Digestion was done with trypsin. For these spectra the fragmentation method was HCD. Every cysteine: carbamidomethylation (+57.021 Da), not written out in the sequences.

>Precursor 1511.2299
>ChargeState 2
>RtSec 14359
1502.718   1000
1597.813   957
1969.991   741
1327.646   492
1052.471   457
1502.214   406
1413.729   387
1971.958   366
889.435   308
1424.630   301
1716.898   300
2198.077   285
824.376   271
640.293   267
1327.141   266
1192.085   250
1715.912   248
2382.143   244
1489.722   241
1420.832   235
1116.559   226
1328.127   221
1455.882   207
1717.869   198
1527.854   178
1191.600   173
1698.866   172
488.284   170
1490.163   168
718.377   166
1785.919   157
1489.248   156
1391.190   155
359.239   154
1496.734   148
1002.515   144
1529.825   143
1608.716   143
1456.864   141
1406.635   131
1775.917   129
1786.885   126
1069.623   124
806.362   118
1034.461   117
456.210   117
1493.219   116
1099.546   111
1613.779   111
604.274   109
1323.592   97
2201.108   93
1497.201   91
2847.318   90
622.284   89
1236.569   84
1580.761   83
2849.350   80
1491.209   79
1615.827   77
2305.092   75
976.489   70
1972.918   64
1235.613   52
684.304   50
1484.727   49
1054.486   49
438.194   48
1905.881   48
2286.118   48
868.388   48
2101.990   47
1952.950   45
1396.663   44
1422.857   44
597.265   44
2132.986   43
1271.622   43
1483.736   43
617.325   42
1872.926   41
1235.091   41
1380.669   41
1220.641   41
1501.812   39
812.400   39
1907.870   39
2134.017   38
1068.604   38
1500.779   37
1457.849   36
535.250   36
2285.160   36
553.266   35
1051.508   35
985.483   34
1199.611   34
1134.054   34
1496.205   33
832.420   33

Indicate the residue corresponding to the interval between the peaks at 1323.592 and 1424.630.
The distance between the peaks is 101.038, which fits the residue mass of threonine (T), 101.048.

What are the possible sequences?
(-17.03)-QEKPSSPSPMPSSTPSPSLNLGNTEEAIR (99%)

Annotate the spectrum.
y3	359.239
int PSSPS	456.210
y4	488.284
b5-H2O	535.250
b5	553.266
int PSPMPS	597.265
y5	617.325
b6-H2O	622.284
b6	640.293
y6	718.377
b8-H2O	806.362
b8	824.376
y7	832.420
y8	889.435
y19-H2O^2+	976.489
y19^2+	985.483
y9	1002.515
b10-H2O	1034.461
b10	1052.471
y21^2+	1099.546
y10	1116.559
y22-H2O^2+	1134.054
y23^2+	1191.600
y24^2+	1235.091
b12	1236.569
b13	1323.592
y26^2+	1327.141
y26^2+ M+1	1327.646
y27^2+	1391.190
b14-H2O	1406.635
y13	1413.729
b14	1424.630
y14-NH3	1483.736
y14	1500.779
precursor-H2O^2+	1502.214
precursor-NH3^2+	1502.718
y15-NH3	1580.761
y15	1597.813
b16	1608.716
y16	1698.866
y17	1785.919
y18	1872.926
b19	1905.881
y19-NH3	1952.950
y19	1969.991
b21	2132.986
y21	2198.077
y23	2382.143
b28	2847.318